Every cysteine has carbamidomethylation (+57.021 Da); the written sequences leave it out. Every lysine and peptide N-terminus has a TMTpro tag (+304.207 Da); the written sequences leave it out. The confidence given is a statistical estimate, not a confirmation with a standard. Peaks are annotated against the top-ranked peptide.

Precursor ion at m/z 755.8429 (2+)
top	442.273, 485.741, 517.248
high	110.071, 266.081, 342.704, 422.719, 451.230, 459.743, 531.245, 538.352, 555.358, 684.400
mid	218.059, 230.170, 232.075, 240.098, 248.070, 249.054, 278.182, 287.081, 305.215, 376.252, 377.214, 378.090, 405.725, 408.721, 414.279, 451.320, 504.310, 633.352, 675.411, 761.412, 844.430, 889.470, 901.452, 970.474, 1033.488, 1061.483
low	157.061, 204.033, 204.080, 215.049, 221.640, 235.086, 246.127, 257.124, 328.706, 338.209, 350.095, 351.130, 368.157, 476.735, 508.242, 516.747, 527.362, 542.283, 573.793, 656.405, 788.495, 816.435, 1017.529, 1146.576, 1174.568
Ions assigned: 266.081 (y2 +CS); 442.273 (b1 +H); 555.358 (b2 +L); 684.400 (b3 +E); 844.430 (b4 +C); 901.452 (b5 +G); 451.230 (b5^2+); 1061.483 (b6 +C); 531.245 (b6^2+); 1174.568 (b7 +L); 248.070 (y2-H2O); 414.279 (a1); 527.362 (a2); 656.405 (a3); 816.435 (a4); 1033.488 (a6); 1146.576 (a7); 378.090 (CGC internal); 110.071 (Imm-H); 305.215 (tag ion)
Proposed peptide: HLECGCLACS
Estimated confidence: almost certain
Mods: only the fixed ones; Elemental formula: C54[13C]7H100N16[15N]2O20S3; Precursor mass error: +0.9 ppm; Share of listed intensity explained: 39%; Cleavages seen: 8 of 9; Stretches of unproven order: C9-S10
Probable co-eluting peptide: AQEQQQQMAELHSK/3 at m/z 755.40, with 451.320 (y1); 504.310 (b2); 538.352 (y2); 633.352 (b3); 675.411 (y3); 761.412 (b4); 788.495 (y4); 889.470 (b5); 1017.529 (b6)

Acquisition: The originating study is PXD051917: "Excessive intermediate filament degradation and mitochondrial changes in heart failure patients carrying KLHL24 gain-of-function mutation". This one is from Homo sapiens. Cardiomyocytes were lysed in SDS, reduced, alkylated, digested with trypsin, labelled with TMTpro, pooled and split into 20 high-pH fractions. FFPE heart tissue was digested label-free. Both were run on nanoLC C18 with Orbitrap Exploris 480 DDA. The protease here was trypsin. Spectra were recorded on Orbitrap Exploris 480 using HCD fragmentation.